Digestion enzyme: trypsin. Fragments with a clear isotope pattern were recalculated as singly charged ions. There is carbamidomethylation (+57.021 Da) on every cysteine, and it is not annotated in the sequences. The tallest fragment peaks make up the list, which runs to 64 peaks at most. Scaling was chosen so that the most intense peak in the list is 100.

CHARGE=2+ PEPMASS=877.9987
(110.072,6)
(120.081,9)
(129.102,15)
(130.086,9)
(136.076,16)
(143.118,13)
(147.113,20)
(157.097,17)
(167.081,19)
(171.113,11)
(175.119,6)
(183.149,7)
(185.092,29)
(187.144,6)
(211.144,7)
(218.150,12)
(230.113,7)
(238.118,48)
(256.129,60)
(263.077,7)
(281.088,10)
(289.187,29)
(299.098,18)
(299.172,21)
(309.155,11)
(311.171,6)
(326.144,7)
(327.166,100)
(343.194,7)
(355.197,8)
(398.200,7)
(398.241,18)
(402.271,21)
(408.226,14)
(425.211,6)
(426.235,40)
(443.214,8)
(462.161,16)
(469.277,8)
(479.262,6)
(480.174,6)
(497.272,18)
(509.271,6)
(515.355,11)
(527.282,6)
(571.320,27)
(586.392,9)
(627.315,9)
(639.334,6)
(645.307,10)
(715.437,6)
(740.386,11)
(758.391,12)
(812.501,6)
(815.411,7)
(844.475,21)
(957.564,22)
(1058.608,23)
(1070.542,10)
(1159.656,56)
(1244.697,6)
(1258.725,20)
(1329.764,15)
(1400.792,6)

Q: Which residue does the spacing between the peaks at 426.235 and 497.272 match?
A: Here the gap is 71.037, a match for alanine (A) with its residue mass of 71.037.

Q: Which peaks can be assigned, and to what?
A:
147.11 y1
218.15 y2
289.19 y3
402.27 y4
515.36 y5
586.39 y6
715.44 y7
844.48 y8
957.56 y9
1058.61 y10
1159.66 y11
1258.73 y12
1329.76 y13
1400.79 y14
171.11 b2
355.20 b4
426.24 b5
497.27 b6
129.10 y1-18
130.09 y1-17
408.23 b5-18
479.26 b6-18
143.12 a2
398.24 a5
469.28 a6
157.10 PS-28 internal
167.08 PS-18 internal
185.09 PS internal
230.11 SAA internal
238.12 APS-18 internal
256.13 APS internal
327.17 APSA internal
443.21 IEEA internal
527.28 PSAAVT internal

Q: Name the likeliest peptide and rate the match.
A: VAPSAAVTTIEEALIAAK
Posterior probability: 99%